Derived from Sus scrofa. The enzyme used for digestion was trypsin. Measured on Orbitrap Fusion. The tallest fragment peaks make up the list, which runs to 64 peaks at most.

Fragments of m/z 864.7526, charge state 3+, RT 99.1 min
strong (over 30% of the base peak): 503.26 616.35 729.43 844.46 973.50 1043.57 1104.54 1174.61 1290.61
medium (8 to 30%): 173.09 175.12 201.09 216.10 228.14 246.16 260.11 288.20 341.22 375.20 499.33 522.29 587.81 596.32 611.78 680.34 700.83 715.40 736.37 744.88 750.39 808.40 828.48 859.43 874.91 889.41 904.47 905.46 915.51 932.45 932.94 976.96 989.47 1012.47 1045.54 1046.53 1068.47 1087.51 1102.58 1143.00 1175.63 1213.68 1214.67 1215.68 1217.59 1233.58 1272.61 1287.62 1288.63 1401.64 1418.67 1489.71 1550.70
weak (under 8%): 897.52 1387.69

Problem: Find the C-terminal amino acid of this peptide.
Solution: Arginine, written R.

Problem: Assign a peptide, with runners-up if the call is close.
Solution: KKLETDISQMQGEMEDILQEAR
Confidence in the match: good

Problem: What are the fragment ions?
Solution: int. EA-CO 173.09; y1 175.12; int. EA 201.09; int. SQ 216.10; y2 246.16; int. QM 260.11; y3 375.20; b4 499.33; y4 503.26; b9++ 522.29; b10++ 587.81; y5 616.35; b12++ 680.34; y12-H2O++ 700.83; b6 715.40; y6 729.43; b13-NH3++ 736.37; b13++ 744.88; b7 828.48; y7 844.46; b15++ 874.91; b8-H2O 897.52; b8 915.51; y8 973.50; b9 1043.57; y9-NH3 1087.51; y9 1104.54; b10 1174.61; y10 1233.58; y11-H2O 1272.61; y11 1290.61; y12-NH3 1401.64; y12 1418.67